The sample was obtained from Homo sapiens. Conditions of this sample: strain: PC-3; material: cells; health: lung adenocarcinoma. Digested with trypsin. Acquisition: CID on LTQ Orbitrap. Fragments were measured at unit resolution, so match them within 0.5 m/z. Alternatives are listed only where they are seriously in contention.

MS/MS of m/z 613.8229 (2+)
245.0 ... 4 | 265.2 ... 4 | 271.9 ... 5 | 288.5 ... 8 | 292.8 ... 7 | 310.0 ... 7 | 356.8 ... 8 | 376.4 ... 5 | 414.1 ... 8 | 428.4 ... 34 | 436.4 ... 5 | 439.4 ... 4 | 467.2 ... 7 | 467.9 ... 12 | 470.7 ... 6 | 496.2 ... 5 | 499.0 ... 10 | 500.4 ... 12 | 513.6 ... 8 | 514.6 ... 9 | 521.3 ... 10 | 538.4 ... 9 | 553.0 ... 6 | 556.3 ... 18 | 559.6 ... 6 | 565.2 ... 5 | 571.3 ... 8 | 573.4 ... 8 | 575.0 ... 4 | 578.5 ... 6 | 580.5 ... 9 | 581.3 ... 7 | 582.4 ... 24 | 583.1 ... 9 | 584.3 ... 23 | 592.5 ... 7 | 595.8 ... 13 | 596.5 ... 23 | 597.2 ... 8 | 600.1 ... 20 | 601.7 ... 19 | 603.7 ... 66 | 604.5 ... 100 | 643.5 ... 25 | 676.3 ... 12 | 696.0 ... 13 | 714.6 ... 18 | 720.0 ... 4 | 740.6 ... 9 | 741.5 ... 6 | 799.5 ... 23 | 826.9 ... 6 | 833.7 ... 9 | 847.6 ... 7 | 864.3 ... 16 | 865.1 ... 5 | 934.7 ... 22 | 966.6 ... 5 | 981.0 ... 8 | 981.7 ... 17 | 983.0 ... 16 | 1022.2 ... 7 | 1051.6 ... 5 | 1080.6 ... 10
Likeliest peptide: EQLGAQQEPVK (about even)
Annotation: 799.5 is y7, 428.4 is b4, 981.7 is b9, 1080.6 is b10, 582.4 is y5-H2O, 604.5 is p-H2O 2+